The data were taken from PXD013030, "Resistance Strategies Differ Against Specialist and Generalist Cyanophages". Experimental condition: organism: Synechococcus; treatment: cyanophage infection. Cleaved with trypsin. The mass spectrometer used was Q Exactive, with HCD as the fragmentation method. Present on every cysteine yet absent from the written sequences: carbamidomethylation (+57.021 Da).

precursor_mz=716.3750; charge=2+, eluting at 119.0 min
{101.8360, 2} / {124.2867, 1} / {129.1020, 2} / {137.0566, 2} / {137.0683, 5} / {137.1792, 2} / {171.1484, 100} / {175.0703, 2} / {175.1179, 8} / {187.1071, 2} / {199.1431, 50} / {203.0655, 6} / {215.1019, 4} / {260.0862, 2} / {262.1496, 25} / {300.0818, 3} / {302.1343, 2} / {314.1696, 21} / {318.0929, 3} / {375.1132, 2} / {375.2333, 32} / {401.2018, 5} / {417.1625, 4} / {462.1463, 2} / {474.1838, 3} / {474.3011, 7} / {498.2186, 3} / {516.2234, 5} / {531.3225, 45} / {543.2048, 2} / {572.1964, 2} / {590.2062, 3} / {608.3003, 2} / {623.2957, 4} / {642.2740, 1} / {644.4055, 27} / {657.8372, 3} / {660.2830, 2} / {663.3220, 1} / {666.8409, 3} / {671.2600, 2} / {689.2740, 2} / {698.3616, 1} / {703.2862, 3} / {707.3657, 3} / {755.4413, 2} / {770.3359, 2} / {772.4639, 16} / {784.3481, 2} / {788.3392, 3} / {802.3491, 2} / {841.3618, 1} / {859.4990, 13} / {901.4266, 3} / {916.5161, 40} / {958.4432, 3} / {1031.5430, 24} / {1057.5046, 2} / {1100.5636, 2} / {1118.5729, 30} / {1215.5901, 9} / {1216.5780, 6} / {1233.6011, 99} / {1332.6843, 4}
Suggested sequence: VVDSDGSQLGVISR
Certainty: very strong
Other contenders: none close
PTMs: none
Molecular formula: C59H102N18O23
Share of listed intensity explained: 93%
Bonds covered: 13 of 13
Stretches of unproven order: none
Peak assignments: 171.1484: a2, 175.0703: internal DS-CO, 175.1179: y1, 187.1071: internal VD-CO, 199.1431: b2, 203.0655: internal DS, 215.1019: internal VD, 260.0862: internal SDG, 262.1496: y2, 300.0818: internal DSD-H2O, 302.1343: internal VDS, 314.1696: b3, 318.0929: internal DSD, 375.1132: internal DSDG, 375.2333: y3, 401.2018: b4, 417.1625: internal VDSD, 474.3011: y4, 498.2186: b5-H2O, 516.2234: b5, 531.3225: y5, 608.3003: y12-H2O 2+, 642.2740: b7-H2O, 644.4055: y6, 657.8372: y13-H2O 2+, 660.2830: b7, 666.8409: y13 2+, 707.3657: precursor-H2O 2+, 755.4413: y7-NH3, 772.4639: y7, 788.3392: b8, 859.4990: y8, 901.4266: b9, 916.5161: y9, 958.4432: b10, 1031.5430: y10, 1057.5046: b11, 1100.5636: y11-H2O, 1118.5729: y11, 1215.5901: y12-H2O, 1216.5780: y12-NH3, 1233.6011: y12